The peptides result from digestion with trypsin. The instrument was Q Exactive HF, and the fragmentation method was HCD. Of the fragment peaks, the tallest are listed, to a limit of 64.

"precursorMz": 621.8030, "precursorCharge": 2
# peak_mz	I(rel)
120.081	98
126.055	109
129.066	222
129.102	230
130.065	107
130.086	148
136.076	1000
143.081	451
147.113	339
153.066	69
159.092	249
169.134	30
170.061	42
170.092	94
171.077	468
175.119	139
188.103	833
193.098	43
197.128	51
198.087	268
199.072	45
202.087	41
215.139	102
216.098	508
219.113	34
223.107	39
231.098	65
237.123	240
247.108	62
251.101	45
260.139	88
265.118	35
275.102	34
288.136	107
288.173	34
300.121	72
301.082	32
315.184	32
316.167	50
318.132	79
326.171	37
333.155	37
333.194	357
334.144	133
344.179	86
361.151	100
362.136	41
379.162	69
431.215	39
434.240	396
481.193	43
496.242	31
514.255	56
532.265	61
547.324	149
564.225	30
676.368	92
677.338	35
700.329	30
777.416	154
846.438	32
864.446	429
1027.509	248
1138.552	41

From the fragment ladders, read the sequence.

With a charge of 2+, the precursor at m/z 621.8030 amounts to 1241.591 Da as a neutral molecule.

Reading from the C-terminal end, the y series starts at water plus a proton (19.018):
y1 147.113: +128.095 = K
y2 333.194: +186.081 = W
y3 434.240: +101.046 = T
y4 547.324: +113.084 = L/I
y5 676.368: +129.044 = E
y6 777.416: +101.048 = T
y7 864.446: +87.030 = S
y8 1027.509: +163.063 = Y
Mass difference, last y ion to MH+: 215.09 = perhaps N + T, or Q + S (order unknown)

In the b series, reading runs from the N-terminus and begins at a proton (1.007):
b2 216.098: +215.091 = perhaps N + T, or Q + S (order unknown)
b3 379.162: +163.064 = Y

From these steps alone: [215.091]YSTELTWK. Leu and Ile weigh the same, so both are written L.

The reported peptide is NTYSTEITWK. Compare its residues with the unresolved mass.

215.091 Da is NT, whose residues add up to 215.091.
Whole peptide: calculated 1241.593 Da, measured 1241.591.

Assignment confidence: 99%
Peak annotations: 136.08 is imm. Y; 188.10 is a2; 216.10 is b2; 864.45 is y7; 434.24 is y3; 333.19 is y2; 147.11 is y1; 198.09 is b2-18; 159.09 is imm. W; 1027.51 is y8; 237.12 is internal-TY-28; 129.10 is y1-18; 777.42 is y6; 547.32 is y4; 130.09 is y1-17; 288.14 is internal-TW; 215.14 is internal-IT; 361.15 is b3-18; 676.37 is y5; 260.14 is internal-TW-28; 318.13 is internal-STE; 300.12 is internal-STE-18; 379.16 is b3; 231.10 is internal-TE; 247.11 is internal-TY-18; 514.26 is y8^2; 197.13 is internal-IT-18; 316.17 is y2-17; 251.10 is internal-YS; 199.07 is b2-17; 481.19 is internal-YSTE; 362.14 is b3-17; 431.22 is internal-STEI; 223.11 is internal-YS-28; 265.12 is internal-TY; 315.18 is y2-18; 846.44 is y7-18